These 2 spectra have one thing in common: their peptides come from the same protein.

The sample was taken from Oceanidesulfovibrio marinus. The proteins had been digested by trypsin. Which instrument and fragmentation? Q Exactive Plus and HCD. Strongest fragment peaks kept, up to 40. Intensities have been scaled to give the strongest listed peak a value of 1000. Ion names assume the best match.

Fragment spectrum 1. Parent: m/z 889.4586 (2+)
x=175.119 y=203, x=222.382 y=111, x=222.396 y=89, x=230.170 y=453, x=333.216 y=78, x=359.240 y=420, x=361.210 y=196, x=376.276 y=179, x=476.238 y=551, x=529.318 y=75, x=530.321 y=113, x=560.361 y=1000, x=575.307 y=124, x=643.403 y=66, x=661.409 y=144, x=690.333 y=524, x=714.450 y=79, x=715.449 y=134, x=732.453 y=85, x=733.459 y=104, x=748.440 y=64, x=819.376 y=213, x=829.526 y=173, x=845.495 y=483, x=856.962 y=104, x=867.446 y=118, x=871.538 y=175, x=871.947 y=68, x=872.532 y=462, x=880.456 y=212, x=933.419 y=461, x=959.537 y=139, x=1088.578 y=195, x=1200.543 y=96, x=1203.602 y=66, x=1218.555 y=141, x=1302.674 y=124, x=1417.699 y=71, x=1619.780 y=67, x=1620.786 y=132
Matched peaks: 376.276 is y1 +K(tmt), 560.361 is y3 +PS, 661.409 is y4 +T, 748.440 is y5 +S, 845.495 is y6 +P, 959.537 is y7 +N, 1088.578 is y8 +E, 1203.602 is y9 +D, 1302.674 is y10 +V, 1417.699 is y11 +N(deam), 361.210 is b1 +(tmt)-M, 476.238 is b2 +N(deam), 575.307 is b3 +V, 690.333 is b4 +D, 819.376 is b5 +E, 933.419 is b6 +N, 1218.555 is b9 +PST, 643.403 is y4-H2O, 1200.543 is b9-H2O, 333.216 is a1, 880.456 is parent-H2O++, 230.170 is whole tag
Suggested sequence: (tmt)-MN(deam)VDENPSTPSK(tmt)
Confidence in the match: 99%

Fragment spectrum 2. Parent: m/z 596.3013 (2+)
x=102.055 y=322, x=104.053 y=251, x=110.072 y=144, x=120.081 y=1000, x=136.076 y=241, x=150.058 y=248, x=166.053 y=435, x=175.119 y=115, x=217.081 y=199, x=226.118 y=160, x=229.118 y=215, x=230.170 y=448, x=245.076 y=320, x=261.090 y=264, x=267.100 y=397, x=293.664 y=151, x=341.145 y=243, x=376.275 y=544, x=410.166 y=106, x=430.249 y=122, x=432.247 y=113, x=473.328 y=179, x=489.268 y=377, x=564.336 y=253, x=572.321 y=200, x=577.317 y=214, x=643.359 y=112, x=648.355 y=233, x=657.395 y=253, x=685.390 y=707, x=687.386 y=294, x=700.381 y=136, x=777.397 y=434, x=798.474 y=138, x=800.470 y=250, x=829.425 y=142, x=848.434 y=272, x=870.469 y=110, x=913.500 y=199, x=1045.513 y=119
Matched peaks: 150.058 is y1 +M, 432.247 is b2 +(tmt)-AM, 489.268 is b3 +G, 685.390 is b5 +PV, 798.474 is b6 +I, 913.500 is b7 +D, 261.090 is y2-H2O, 657.395 is a5, 102.055 is immonium E, 104.053 is immonium M, 230.170 is whole tag
Suggested sequence: (tmt)-AMGPVIDEM
Confidence in the match: 99%

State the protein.
Thioredoxin (trxA, A0A6P1ZII2).

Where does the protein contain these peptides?
AMGPVIDEM (35-43), MNVDENPSTPSK (56-67).

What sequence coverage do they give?
Together they cover 21 out of 106 residues (20%).